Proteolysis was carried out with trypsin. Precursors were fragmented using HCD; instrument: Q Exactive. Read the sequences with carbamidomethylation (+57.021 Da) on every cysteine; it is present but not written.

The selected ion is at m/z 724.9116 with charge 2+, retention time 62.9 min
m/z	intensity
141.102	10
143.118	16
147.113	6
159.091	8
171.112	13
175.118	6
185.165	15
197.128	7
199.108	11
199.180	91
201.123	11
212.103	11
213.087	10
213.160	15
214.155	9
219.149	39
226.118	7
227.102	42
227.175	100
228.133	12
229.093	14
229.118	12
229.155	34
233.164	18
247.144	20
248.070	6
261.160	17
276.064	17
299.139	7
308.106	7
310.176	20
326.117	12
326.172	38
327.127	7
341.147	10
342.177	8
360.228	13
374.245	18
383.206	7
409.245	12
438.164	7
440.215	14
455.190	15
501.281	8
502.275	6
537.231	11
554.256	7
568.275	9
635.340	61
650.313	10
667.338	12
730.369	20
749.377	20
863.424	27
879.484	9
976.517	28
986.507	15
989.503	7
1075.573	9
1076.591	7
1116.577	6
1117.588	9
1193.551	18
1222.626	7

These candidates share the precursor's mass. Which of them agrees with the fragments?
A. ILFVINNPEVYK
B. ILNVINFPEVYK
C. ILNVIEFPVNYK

(A)
Count of matched b and y ions: 10 for A, 6 for B and 4 for C.

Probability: 99%
Peak labels: 147.113 is y1+; 199.180 is a2+; 227.175 is b2+; 310.176 is y2+; 326.172 is PEV internal; 341.147 is NPE internal; 342.177 is INN internal; 360.228 is LFV internal; 374.245 is b3+; 409.245 is y3+; 440.215 is NPEV internal; 455.190 is NNPE internal; 635.340 is y5+; 749.377 is y6+; 863.424 is y7+; 976.517 is y8+; 1075.573 is y9+